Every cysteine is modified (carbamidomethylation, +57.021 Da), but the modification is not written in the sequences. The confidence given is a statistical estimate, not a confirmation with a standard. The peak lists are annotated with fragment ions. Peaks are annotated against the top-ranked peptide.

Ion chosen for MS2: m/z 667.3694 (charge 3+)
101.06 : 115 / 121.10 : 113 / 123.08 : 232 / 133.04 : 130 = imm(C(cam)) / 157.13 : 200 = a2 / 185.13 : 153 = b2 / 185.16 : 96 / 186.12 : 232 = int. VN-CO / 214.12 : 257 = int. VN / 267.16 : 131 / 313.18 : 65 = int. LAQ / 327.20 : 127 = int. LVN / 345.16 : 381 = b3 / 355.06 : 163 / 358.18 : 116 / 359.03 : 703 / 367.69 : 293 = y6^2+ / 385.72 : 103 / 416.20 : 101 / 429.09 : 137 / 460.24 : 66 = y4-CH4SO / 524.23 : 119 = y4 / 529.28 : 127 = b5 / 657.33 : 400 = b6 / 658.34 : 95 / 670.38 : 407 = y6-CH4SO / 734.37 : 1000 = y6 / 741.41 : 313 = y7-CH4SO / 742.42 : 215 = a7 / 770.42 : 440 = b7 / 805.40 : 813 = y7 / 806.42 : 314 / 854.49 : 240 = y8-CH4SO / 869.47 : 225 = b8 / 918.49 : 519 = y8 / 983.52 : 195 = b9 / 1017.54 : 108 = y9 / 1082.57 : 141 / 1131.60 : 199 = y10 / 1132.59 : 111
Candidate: IACLAQLVNVIAPIM(+15.99)TEK (confidence 0.99)
Modifications: oxidation on M15 | Molecular formula: C88H154N22O26S2 | Theoretical neutral mass: 1999.0846 Da | Bonds covered: 11 of 17 | Protein: Intracellular exo-alpha-(1->5)-L-arabinofuranosidase 1 (abfA, P94531) | Residues: 344-361 | Organism: Bacillus subtilis | Neutral mass: 1999.086 Da | Residues whose order the peaks leave open: I1-A2, L4-A5, P13-I14, M15-K18

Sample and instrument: Species sampled: Bacillus subtilis. The study compares the proteome of Bacillus subtilis grown in two biofilm modes, pellicle biofilm and swarming, and the bacterial response to cerium oxide and SiO2 nanoparticles at high and low concentrations in each mode. Shotgun proteomics was used to find differences linked to growth mode, such as sporulation, and to nanoparticle exposure, such as iron homeostasis. Recorded for this sample: strain: NCIB3610. The proteins had been digested by trypsin. MS used: Q Exactive.